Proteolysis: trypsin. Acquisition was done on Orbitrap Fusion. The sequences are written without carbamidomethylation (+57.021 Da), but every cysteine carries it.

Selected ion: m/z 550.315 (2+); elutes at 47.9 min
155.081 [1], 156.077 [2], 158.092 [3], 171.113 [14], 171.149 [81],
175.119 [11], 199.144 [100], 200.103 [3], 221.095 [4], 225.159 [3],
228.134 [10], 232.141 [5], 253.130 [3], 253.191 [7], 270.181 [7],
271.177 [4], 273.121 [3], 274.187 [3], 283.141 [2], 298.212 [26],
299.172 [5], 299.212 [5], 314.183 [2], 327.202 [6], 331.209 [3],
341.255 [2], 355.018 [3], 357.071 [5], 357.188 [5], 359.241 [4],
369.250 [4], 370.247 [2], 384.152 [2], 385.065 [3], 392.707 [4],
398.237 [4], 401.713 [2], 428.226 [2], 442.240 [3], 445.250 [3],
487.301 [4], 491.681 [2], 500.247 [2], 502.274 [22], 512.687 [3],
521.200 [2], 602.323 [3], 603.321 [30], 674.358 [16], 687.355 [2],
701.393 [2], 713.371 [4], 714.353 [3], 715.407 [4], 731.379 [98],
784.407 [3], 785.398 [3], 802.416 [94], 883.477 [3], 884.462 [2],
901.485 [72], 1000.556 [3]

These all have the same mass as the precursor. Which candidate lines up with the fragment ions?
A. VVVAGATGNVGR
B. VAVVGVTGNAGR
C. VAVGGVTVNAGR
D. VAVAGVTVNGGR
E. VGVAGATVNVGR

Answer: A (VVVAGATGNVGR). Matches among the b and y ions: 15 for A, 8 for B, 6 for C, 8 for D and 6 for E.

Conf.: very strong, 99%
Ions assigned:
- y1-NH3, 158.092
- VA internal, 171.113
- a2, 171.149
- y1, 175.119
- b2, 199.144
- AGA internal, 200.103
- VAG internal, 228.134
- y2, 232.141
- VVA internal, 270.181
- TGN internal, 273.121
- b3, 298.212
- VAGA internal, 299.172
- y3-NH3, 314.183
- VVAG internal, 327.202
- y3, 331.209
- a4, 341.255
- y8-H2O²⁺, 357.188
- b4, 369.250
- y9-H2O²⁺, 392.707
- y9²⁺, 401.713
- y4-NH3, 428.226
- y10-H2O²⁺, 442.240
- y4, 445.250
- y5, 502.274
- y6, 603.321
- y7, 674.358
- y8-H2O, 713.371
- y8-NH3, 714.353
- y8, 731.379
- y9-H2O, 784.407
- y9-NH3, 785.398
- y9, 802.416
- y10-H2O, 883.477
- y10-NH3, 884.462
- y10, 901.485
- y11, 1000.556